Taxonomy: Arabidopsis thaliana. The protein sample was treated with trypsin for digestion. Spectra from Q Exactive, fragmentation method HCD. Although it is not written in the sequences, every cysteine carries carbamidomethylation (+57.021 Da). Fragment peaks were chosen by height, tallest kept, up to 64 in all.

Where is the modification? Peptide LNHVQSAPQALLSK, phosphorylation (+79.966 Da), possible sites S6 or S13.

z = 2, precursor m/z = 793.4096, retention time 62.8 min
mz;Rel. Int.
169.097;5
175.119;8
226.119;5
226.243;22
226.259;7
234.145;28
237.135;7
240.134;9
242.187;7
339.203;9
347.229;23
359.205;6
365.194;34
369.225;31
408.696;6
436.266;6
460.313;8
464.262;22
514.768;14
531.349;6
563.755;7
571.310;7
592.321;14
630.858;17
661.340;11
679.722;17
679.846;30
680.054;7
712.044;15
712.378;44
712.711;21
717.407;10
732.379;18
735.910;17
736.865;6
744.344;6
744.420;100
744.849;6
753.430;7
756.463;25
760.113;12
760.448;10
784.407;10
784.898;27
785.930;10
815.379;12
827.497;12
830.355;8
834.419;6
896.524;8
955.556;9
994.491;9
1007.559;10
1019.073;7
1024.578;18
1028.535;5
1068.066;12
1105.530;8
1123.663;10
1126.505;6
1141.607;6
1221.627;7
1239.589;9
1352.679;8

The site is S6: LNHVQS[Phospho]APQALLSK. The ion evidence from y2 at 234.145, y3 at 347.229 and y7 at 756.463 matches a modified S6 and not a modification on S13.

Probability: 99%
Assignments: 169.097 [int(AP)] | 226.119 [int(PQ)] | 234.145 [y2] | 237.135 [int(HV)] | 347.229 [y3] | 365.194 [b3] | 436.266 [a4] | 460.313 [y4] | 464.262 [b4] | 514.768 [b10-H3PO4 2+] | 531.349 [y5] | 563.755 [b10 2+] | 571.310 [b11-H3PO4 2+] | 592.321 [b5] | 630.858 [y12-H3PO4 2+] | 661.340 [b6-H3PO4] | 679.846 [y12 2+] | 732.379 [b7-H3PO4] | 736.865 [y13 2+] | 744.420 [parent-H3PO4 2+] | 756.463 [y7] | 784.407 [parent-H2O 2+] | 784.898 [parent-NH3 2+] | 827.497 [y8] | 830.355 [b7] | 896.524 [y9-H3PO4] | 994.491 [y9] | 1024.578 [y10-H3PO4] | 1028.535 [b10-H3PO4] | 1105.530 [y10-NH3] | 1126.505 [b10] | 1141.607 [b11-H3PO4] | 1221.627 [y11] | 1239.589 [b11] | 1352.679 [b12]